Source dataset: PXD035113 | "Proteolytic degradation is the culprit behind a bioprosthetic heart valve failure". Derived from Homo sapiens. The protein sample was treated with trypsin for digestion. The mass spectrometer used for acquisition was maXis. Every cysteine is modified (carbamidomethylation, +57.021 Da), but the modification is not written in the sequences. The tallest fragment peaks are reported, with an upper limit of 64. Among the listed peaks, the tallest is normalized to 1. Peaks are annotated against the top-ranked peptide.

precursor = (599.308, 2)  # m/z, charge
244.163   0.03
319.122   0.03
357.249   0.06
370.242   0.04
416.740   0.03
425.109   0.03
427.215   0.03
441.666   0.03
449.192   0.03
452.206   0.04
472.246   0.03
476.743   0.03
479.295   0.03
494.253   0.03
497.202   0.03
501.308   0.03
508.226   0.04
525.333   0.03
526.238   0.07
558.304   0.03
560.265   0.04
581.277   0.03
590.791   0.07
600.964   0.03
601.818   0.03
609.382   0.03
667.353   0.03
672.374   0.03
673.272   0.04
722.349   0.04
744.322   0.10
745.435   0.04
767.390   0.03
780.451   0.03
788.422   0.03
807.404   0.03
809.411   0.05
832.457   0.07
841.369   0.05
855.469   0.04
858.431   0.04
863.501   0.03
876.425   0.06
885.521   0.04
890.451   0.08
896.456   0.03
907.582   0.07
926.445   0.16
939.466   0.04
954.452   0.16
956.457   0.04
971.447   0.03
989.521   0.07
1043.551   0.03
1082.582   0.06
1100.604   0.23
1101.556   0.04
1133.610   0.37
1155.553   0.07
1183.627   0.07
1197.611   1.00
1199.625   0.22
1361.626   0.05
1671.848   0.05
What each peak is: 244.163 (y2) | 357.249 (y3) | 525.333 (y5) | 672.374 (y6) | 896.456 (y8) | 1043.551 (y9) | 526.238 (b5) | 673.272 (b6) | 744.322 (b7) | 841.369 (b8) | 954.452 (b9) | 745.435 (y7-CH4SO) | 508.226 (b5-H2O) | 890.451 (b9-CH4SO) | 590.791 (precursor-NH3^2+) | 1197.611 (precursor)
What it could be: {"PGFSHM(+15.99)APLPK": "99%"}
Modifications: oxidation on M6; Monoisotopic mass: 1196.6012 Da; Share of listed intensity explained: 41%; Cleavages seen: 7 of 10; Species: Homo sapiens; Precursor neutral mass: 1196.601 Da; Order taken from the database: P1-G2, S4-H5, P10-K11